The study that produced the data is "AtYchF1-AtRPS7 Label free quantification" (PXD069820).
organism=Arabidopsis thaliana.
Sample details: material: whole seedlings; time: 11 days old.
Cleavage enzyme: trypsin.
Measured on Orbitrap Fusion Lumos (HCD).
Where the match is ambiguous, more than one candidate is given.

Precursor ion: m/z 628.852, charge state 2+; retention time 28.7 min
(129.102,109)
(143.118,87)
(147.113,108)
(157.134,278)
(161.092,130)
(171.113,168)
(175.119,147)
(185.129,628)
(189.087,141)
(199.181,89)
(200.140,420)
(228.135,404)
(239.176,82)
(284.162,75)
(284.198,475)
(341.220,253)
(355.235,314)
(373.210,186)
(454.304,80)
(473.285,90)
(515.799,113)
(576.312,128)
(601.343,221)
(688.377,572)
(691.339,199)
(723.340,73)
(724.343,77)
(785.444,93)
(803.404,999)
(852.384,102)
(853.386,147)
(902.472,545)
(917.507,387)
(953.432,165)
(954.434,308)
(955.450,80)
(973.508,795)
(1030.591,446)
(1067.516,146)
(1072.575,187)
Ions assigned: 175.12 = y1 +R; 473.29 = y4 +AIN; 601.34 = y6 +GA; 688.38 = y7 +S; 803.40 = y8 +D; 902.47 = y9 +V; 973.51 = y10 +A; 1072.58 = y11 +V; 185.13 = b2 +AL; 284.20 = b3 +V; 355.24 = b4 +A; 454.30 = b5 +V; 157.13 = a2; 143.12 = VA-28 internal; 171.11 = VA internal; 200.14 = IN-28 internal; 228.14 = IN internal
Proposed peptide: ALVAVDSGAAINR
P(correct): 99%
Molecular formula: C53H93N17O18
Theoretical neutral mass: 1255.6884 Da
Protein match: Ketol-acid reductoisomerase, chloroplastic (At3g58610, Q05758)
Position in protein: 534-546
Specificity: one end was not made by the enzyme